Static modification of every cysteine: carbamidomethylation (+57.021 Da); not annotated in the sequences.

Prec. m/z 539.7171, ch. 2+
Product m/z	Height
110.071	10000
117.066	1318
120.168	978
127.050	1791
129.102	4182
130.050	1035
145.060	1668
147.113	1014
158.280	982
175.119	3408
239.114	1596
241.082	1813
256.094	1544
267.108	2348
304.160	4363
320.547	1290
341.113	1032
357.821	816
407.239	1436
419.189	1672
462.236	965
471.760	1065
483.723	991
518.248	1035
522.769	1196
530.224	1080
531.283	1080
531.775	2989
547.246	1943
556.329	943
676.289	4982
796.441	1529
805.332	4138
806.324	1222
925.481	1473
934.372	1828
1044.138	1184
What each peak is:
175.119	y(1)+ +R
304.160	y(2)+ +E
419.189	y(3)+ +D
547.246	y(4)+ +Q
676.289	y(5)+ +E
805.332	y(6)+ +E
934.372	y(7)+ +E
145.060	b(2)+ +GS
530.224	y(4)-NH3+
127.050	b(2)-H2O+
256.094	b(3)-H2O+
117.066	a(2)+
Interpretation: GSEEEQDER
P(correct): 0.99
Competing matches: nothing close
Molecular formula: C40H63N13O22
Calculated monoisotopic mass: 1077.4211 Da
Precursor mass error: -1.3 ppm
Matched intensity: 40%
Bond coverage: 7 of 8
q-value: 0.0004
Measured neutral mass: 1077.420 Da
Order not shown by the fragments: G1-S2

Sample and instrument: Experimental condition: organism: Glycine max; material: soybean protein isolate; extract: alkaline extraction, acid precipitation, soluble at pH 7.2, ultrafiltration 3 kDa. The peptides come from proteins digested with trypsin. Spectra were acquired by HCD fragmentation; the instrument was Orbitrap Exploris 480.